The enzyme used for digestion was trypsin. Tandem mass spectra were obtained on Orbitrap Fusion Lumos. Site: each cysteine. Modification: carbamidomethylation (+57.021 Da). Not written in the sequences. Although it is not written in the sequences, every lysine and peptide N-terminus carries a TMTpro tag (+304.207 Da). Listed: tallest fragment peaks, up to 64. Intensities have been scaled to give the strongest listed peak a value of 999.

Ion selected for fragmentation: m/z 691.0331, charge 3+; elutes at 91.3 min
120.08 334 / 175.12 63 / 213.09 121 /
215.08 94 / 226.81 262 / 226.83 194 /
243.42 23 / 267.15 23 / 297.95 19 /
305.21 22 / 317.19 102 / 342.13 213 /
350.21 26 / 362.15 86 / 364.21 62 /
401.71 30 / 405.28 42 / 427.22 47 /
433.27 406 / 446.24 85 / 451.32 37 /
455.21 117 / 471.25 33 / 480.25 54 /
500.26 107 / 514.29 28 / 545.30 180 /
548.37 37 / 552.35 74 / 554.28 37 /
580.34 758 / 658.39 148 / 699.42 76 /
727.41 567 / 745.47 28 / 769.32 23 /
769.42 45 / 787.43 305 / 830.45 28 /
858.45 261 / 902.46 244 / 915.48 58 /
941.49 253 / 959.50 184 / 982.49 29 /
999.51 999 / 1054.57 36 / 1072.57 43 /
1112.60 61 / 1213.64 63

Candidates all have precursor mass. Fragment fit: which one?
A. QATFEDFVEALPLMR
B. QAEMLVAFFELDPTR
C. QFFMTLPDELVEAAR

Answer: C
Matches among the b and y ions: 2 for A, 2 for B and 17 for C.

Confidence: almost certain
Fragment assignments: 120.08: imm. F, 175.12: y1, 213.09: internal PD, 305.21: intact tag, 317.19: y3, 342.13: internal PDE, 405.28: a1, 427.22: internal TLPD, 433.27: b1, 446.24: y4, 455.21: internal LPDE, 471.25: internal ELVE, 500.26: y9^2, 545.30: y5, 552.35: a2, 554.28: internal PDELV, 580.34: b2, 658.39: y6, 699.42: a3, 727.41: b3, 769.42: y7-H2O, 787.43: y7, 830.45: a4, 858.45: b4, 902.46: y8, 941.49: b5-H2O, 959.50: b5, 982.49: y9-NH3, 999.51: y9, 1054.57: b6-H2O, 1072.57: b6, 1112.60: y10, 1213.64: y11